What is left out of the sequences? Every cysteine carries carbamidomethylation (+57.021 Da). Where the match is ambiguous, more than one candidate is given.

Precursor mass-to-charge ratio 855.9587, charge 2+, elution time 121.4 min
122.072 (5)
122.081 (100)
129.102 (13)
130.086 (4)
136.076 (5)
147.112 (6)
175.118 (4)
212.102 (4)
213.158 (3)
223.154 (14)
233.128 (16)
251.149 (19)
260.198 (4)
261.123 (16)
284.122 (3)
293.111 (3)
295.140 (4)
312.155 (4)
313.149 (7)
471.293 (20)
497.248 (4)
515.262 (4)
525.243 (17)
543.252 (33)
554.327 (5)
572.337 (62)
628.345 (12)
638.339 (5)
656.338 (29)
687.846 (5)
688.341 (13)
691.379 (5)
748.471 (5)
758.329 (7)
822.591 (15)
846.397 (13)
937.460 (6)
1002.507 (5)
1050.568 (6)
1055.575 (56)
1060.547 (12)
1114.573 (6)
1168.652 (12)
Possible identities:
- EYLHLPADTVPNTLK, 0.90
Modified residues: none; Molecular formula: C78H123N19O24; Monoisotopic mass: 1709.8988 Da; Share of listed intensity explained: 53%; Bond coverage: 6 of 14; Precursor neutral mass: 1709.903 Da; Stretches of unproven order: E1-Y2, L3-H4, P6-V10, P11-T13
Interpreted peaks: 129.102 [y1-H2O], 130.086 [y1-NH3], 136.076 [imm(Y)], 147.112 [y1], 212.102 [int(PN)], 223.154 [int(LH-CO)], 251.149 [int(LH)], 260.198 [y2], 284.122 [int(PAD)], 293.111 [b2], 295.140 [int(PNT-H2O)], 313.149 [int(PNT)], 515.262 [a4], 525.243 [b4-H2O], 543.252 [b4], 554.327 [y5-H2O], 572.337 [y5], 628.345 [a5], 656.338 [b5], 1055.575 [y10], 1168.652 [y11]

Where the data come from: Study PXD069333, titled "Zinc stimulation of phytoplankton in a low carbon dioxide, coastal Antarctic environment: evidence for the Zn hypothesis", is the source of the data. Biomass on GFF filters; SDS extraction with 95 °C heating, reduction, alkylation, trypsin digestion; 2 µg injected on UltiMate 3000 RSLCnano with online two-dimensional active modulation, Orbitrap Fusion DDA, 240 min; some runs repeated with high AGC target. Sample details: organism: marine phytoplankton community (marine metagenome); material: seawater particulate biomass on GFF filter; setting: coastal Antarctic surface ocean, shipboard incubation; treatment: zinc. The proteins were cleaved with trypsin. Recorded on Orbitrap Fusion.